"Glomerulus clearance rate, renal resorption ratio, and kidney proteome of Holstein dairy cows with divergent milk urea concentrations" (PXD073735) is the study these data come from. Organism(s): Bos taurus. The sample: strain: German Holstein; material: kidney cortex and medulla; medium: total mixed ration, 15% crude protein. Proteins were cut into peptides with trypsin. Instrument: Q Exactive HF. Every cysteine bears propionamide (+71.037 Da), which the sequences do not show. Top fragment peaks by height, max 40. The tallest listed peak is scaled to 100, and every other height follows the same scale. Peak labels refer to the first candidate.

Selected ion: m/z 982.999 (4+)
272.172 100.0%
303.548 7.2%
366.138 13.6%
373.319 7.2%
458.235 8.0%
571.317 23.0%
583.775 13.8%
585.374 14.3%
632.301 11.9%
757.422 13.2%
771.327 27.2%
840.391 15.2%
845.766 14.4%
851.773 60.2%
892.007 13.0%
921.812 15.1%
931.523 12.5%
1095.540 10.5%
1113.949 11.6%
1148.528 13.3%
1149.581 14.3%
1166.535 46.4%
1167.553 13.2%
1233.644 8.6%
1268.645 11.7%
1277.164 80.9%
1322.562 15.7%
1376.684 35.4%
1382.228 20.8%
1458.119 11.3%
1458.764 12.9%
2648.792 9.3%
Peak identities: 585.374 [y5] | 931.523 [y9] | 1458.764 [y14] | 892.007 [y17++] | 1149.581 [y23++] | 1277.164 [y26++] | 851.773 [y26+++] | 1382.228 [y28++] | 921.812 [y28+++] | 1233.644 [y38+++] | 840.391 [b8] | 1166.535 [b12] | 583.775 [b12++] | 632.301 [b13++] | 1376.684 [b14] | 1268.645 [y26-NH3++] | 1148.528 [b12-H2O]
Putative peptide: ETPGRPSDPTGAPLPGTGGTQGDPVKPTSLETSSAPLLSR, highly likely
Mods: none
Matched intensity: 58%
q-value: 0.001
Organism: Bos taurus
Precursor neutral mass: 3927.967 Da
Residues the ladder does not order: E1-T2, P3-D8, P9-A12, P15-T17, G18-D23, P24-K26, P27-E31, T32-A35, P36-R40